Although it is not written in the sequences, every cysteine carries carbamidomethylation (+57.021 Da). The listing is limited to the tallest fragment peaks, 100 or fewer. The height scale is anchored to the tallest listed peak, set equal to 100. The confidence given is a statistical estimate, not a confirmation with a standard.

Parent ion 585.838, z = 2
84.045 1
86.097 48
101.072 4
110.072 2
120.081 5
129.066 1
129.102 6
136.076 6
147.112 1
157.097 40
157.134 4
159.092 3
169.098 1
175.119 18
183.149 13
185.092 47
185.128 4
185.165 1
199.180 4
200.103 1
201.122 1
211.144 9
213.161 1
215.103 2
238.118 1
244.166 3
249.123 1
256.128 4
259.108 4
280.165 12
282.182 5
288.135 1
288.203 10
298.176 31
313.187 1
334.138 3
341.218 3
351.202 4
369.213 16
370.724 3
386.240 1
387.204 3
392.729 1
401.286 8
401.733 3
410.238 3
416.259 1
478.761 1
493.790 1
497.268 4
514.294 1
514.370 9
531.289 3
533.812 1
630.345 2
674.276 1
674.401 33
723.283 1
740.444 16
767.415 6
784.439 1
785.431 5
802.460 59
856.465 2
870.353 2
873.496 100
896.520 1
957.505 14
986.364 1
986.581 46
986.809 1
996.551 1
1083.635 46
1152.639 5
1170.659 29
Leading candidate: SPLAQCLLIR 99%
Modified residues: only the fixed ones; Molecular formula: C51H91N15O14S; Calculated monoisotopic mass: 1169.6591 Da; Matched intensity: 84%; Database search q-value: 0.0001; From protein: Coatomer subunit gamma (At4g34450, Q0WW26); Residues: 227-236
Assignments: y1 = 175.119 | y2 = 288.203 | y3 = 401.286 | y4 = 514.370 | y5 = 674.401 | y6 = 802.460 | y6²⁺ = 401.733 | y7 = 873.496 | y8 = 986.581 | y8²⁺ = 493.790 | y9 = 1083.635 | b2 = 185.092 | b3 = 298.176 | b4 = 369.213 | b5 = 497.268 | b9 = 996.551 | y6-NH3 = 785.431 | y7-NH3 = 856.465 | y9-NH3²⁺ = 533.812 | b3-H2O = 280.165 | b4-H2O = 351.202 | a2 = 157.097 | a4 = 341.218 | p = 1170.659 | internal LA-CO = 157.134 | internal PL-CO = 183.149 | internal LA = 185.128 | internal AQ = 200.103 | internal PL = 211.144 | internal PLA = 282.182 | internal LAQ = 313.187 | internal CLL = 387.204 | internal PLAQ = 410.238 | imm Q-NH3 = 84.045 | imm L/I = 86.097 | imm Q = 101.072

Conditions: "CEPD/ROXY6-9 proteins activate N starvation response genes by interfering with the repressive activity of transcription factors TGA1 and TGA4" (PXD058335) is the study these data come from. Organism of origin: Arabidopsis thaliana. Sample conditions: strain: Col-0; material: root; treatment: biotin 150 µM, 1 h; extract: streptavidin pull-down of biotinylated proteins. Digested with trypsin. Measurements were performed with Q Exactive HF as the instrument. Fragment m/z values are singly charged equivalents where a charge could be assigned, and as recorded otherwise.